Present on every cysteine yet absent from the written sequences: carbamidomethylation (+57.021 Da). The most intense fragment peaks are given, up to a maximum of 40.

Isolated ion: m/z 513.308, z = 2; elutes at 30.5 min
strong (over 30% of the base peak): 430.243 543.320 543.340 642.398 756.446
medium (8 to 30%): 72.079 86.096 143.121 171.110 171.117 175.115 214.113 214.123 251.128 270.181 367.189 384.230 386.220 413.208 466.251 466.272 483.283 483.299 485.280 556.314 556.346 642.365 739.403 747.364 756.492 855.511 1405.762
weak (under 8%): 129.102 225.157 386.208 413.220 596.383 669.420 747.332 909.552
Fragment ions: 430.243 y4; 543.320 y5; 642.398 y6; 756.446 y7; 855.511 y8; 171.110 b2; 270.181 b3; 384.230 b4; 483.299 b5; 596.383 b6; 413.220 y4-NH3; 739.403 y7-NH3; 466.272 b5-NH3; 143.121 a2; 72.079 imm V; 86.096 imm L/I
Ranked matches:
1) GLVNVLPTGR, 99%
Modified residues: none; Formula: C45H80N14O13; Theoretical neutral mass: 1024.6029 Da; Matched intensity: 60%; Bond coverage: 5 of 9; Order not fixed by the main ion series: G1-L2, P7-R10

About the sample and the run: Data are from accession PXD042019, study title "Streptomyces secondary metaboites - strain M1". The specimen is from Streptomyces globisporus. Mycelium sonicated in ammonium bicarbonate, TCA/acetone precipitation, reduction, alkylation, trypsin/Lys-C digestion; microflow C18 LC (90 min gradient) on TripleTOF 5600, positive ESI, data-dependent acquisition. Recorded for this sample: strain: M1 (rhizosphere isolate); material: mycelium (intracellular proteins); time: 3 days; extract: tryptic/Lys-C peptides of TCA-precipitated protein. Peptides were produced with trypsin as the protease. The instrument used was TripleTOF 5600.